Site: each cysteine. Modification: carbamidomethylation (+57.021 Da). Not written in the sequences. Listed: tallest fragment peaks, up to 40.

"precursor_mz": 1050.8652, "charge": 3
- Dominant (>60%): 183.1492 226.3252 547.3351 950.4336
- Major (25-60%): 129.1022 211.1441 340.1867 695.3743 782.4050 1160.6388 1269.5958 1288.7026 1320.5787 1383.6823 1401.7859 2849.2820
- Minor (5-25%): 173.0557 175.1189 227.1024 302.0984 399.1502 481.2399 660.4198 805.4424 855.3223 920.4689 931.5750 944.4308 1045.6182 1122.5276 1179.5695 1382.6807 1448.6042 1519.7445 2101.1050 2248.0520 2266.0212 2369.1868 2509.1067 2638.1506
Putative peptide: PGPTQTLSPNGENNNDIIQDNGTIIPFRK
Confidence: fairly confident
PTMs: none; Formula: C135H216N40O47; Monoisotopic mass: 3149.5742 Da; Protein match: Microtubule-associated protein RP/EB family member 2 (Mapre2, Q3B8Q0); Residues: 2-30; Protein's organism: Rattus norvegicus; Neutral mass: 3149.574 Da; Stretches of unproven order: P1-Q5, T6-L7, P9-E12, N13-I17, G22-I24, P26-K29
Ions assigned:
129.1022  y1-H2O
481.2399  b5
547.3351  y4
660.4198  y5
695.3743  b7
782.4050  b8
931.5750  y8
1045.6182  y9
1160.6388  y10
1179.5695  b12
1288.7026  y11
1401.7859  y12
2369.1868  y21
Probable co-eluting peptide: DGEPIENEEEDDEKHIFSDDSSELTIR [z=3] - b2 173.0557, y1 175.1189, b3 302.0984, b4 399.1502, y7 805.4424, y8 920.4689, y10 1122.5276, y11 1269.5958, y12 1382.6807, y13 1519.7445

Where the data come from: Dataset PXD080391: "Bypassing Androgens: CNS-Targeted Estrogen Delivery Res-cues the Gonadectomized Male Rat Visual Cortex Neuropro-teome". Source species: Rattus norvegicus. The sample: strain: Brown Norway; material: visual cortex. For digestion, trypsin was used. Measured on Orbitrap Exploris 480.